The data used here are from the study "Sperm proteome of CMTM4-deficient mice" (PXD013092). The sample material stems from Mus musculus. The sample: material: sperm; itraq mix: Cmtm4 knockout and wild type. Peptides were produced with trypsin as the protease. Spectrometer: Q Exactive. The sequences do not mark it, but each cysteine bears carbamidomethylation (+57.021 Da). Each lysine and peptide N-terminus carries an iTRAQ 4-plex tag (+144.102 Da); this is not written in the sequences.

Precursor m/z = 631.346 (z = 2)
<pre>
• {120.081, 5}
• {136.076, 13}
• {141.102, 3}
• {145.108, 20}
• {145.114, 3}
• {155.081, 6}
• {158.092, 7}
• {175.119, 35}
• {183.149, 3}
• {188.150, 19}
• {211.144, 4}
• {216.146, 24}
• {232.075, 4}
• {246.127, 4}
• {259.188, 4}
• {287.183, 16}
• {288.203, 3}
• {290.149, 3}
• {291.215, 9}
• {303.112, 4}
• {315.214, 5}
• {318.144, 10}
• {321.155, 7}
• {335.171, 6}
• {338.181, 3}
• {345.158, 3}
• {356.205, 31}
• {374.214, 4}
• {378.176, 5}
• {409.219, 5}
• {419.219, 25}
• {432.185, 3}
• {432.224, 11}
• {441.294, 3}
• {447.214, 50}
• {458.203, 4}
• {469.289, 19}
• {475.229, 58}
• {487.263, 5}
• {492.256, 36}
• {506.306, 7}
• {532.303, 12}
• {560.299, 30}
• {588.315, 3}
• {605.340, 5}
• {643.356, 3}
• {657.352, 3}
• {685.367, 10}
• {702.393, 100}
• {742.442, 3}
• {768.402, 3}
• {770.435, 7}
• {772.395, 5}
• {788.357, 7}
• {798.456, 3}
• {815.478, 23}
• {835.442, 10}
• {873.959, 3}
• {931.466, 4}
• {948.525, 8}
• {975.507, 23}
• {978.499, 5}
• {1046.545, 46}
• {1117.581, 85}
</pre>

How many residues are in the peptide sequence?
10 residues.

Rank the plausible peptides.
AACLPLPGYR
Confidence: 0.99

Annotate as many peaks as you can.
| m/z | ion |
|---|---|
| 136.076 | immonium Y |
| 145.108 | whole tag |
| 155.081 | PG internal |
| 158.092 | y1-NH3 |
| 175.119 | y1 |
| 183.149 | LP-CO internal |
| 188.150 | a1 |
| 211.144 | LP internal |
| 216.146 | b1 |
| 232.075 | AC internal |
| 259.188 | a2 |
| 287.183 | b2 |
| 318.144 | PGY internal |
| 321.155 | y2-NH3 |
| 338.181 | y2 |
| 345.158 | ACL internal |
| 378.176 | y3-NH3 |
| 419.219 | a3 |
| 447.214 | b3 |
| 475.229 | y4-NH3 |
| 492.256 | y4 |
| 532.303 | a4 |
| 560.299 | b4 |
| 588.315 | y5-NH3 |
| 605.340 | y5 |
| 657.352 | b5 |
| 685.367 | y6-NH3 |
| 702.393 | y6 |
| 742.442 | a6 |
| 770.435 | b6 |
| 798.456 | y7-NH3 |
| 815.478 | y7 |
| 975.507 | y8 |
| 1046.545 | y9 |